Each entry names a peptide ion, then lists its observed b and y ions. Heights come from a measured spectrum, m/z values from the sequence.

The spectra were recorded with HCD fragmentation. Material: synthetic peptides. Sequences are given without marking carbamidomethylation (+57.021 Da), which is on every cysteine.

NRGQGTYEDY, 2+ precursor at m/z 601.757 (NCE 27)
182.081;894 y1
271.151;132 b2
297.108;917 y2
307.654;30 b6 2+
328.173;46 b3
389.186;37 b7 2+
426.151;79 y3
453.707;72 b8 2+
456.231;327 b4
511.220;153 b9 2+
513.253;119 b5
589.214;52 y4
614.300;642 b6
747.283;13 y6
777.364;640 b7
906.406;1000 b8
932.363;11 y8
1021.433;753 b9

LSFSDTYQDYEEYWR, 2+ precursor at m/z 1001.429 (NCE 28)
175.119;299 y1
201.123;77 b2
361.198;312 y2
524.262;360 y3
550.251;78 b5
651.298;63 b6
653.304;322 y4
782.347;354 y5
784.320;52 y11 2+
945.410;483 y6
1057.447;50 b9
1060.437;858 y7
1188.496;1000 y8
1351.559;915 y9
1452.607;557 y10
1567.634;336 y11
1654.666;323 y12

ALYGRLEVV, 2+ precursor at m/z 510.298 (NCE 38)
118.086;122 y1
185.128;128 b2
217.155;68 y2
336.706;6 y6 2+
346.197;9 y3
561.314;65 b5
615.382;20 y5
672.404;319 y6
674.398;24 b6
803.441;344 b7
835.467;1000 y7
902.509;31 b8
948.551;40 y8

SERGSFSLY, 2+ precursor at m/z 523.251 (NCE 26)
182.081;745 y1
217.082;4 b2
295.165;236 y2
332.656;5 b6 2+
373.183;15 b3
376.172;54 b7 2+
382.197;19 y3
430.204;5 b4
432.714;63 b8 2+
517.237;24 b5
529.266;3 y4
664.305;125 b6
751.337;677 b7
829.420;17 y7
864.421;1000 b8

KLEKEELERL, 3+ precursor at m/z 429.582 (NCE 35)
132.102;100 y1
209.126;6 y3 2+
242.186;214 b2
265.668;40 y4 2+
288.203;245 y2
314.687;9 b5 2+
371.229;96 b3
379.208;23 b6 2+
417.246;1000 y3
499.324;9 b4
500.271;44 b8 2+
523.280;370 y8 2+
530.330;711 y4
579.822;159 y9 2+
628.366;23 b5
659.372;289 y5
757.409;50 b6
788.415;189 y6
1045.552;29 y8

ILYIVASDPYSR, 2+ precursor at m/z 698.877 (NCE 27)
175.119;20 y1
227.175;567 b2
262.151;10 y2
390.239;771 b3
425.214;6 y3
447.719;28 y8 2+
503.323;208 b4
504.261;15 y9 2+
522.267;646 y4
585.793;46 y10 2+
602.391;84 b5
637.294;126 y5
642.335;6 y11 2+
673.428;43 b6
724.326;411 y6
760.460;7 b7
795.363;845 y7
875.487;7 b8
894.432;1000 y8
1007.516;344 y9
1170.579;340 y10
1283.663;25 y11

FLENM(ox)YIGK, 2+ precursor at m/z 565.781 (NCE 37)
147.113;243 y1
204.134;1000 y2
261.160;458 b2
317.218;585 y3
390.202;23 b3
480.282;417 y4
627.317;154 y5
651.281;22 b5
741.360;307 y6
870.403;546 y7
983.487;134 y8

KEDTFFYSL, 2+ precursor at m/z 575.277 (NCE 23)
132.102;342 y1
219.134;835 y2
311.148;35 b5 2+
373.172;37 b3
382.197;141 y3
384.682;30 b6 2+
466.213;105 b7 2+
474.219;33 b4
509.729;105 b8 2+
529.266;34 y4
621.288;171 b5
768.356;623 b6
931.420;1000 b7
1018.452;524 b8